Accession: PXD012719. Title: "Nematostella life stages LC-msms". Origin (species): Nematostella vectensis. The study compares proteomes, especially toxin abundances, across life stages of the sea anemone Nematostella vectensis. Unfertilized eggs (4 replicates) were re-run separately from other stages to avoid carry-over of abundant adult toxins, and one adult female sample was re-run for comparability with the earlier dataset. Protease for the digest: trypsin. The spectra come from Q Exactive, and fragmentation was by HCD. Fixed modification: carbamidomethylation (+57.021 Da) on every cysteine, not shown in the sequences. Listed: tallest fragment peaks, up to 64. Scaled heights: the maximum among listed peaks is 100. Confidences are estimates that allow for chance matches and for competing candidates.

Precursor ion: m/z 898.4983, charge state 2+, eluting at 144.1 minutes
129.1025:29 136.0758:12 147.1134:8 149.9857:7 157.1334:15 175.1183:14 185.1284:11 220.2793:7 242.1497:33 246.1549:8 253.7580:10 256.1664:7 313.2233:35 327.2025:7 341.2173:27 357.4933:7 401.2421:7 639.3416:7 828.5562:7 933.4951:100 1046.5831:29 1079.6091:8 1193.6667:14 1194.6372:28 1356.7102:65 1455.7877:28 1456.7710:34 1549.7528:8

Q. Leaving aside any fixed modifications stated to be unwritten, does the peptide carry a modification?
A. No, nothing to report.

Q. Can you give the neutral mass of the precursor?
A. 1794.982 Da, which is the difference m/z − 1.00728 multiplied by 2.

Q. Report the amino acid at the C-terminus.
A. That is arginine (R).

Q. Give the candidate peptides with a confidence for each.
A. AIGVVYFLPAGYLWAR (0.99)

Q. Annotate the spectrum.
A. Imm-Y = 136.0758, a2 = 157.1334, y1 = 175.1183, b2 = 185.1284, b3 = 242.1497, y2 = 246.1549, internal-GVV = 256.1664, a4 = 313.2233, b4 = 341.2173, y8 = 933.4951, y9 = 1046.5831, y10 = 1193.6667, y11 = 1356.7102, y12 = 1455.7877

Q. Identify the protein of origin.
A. Cytochrome c oxidase assembly protein COX15 homolog (NEMVEDRAFT_v1g82762, A7RII8), residues 96 to 111.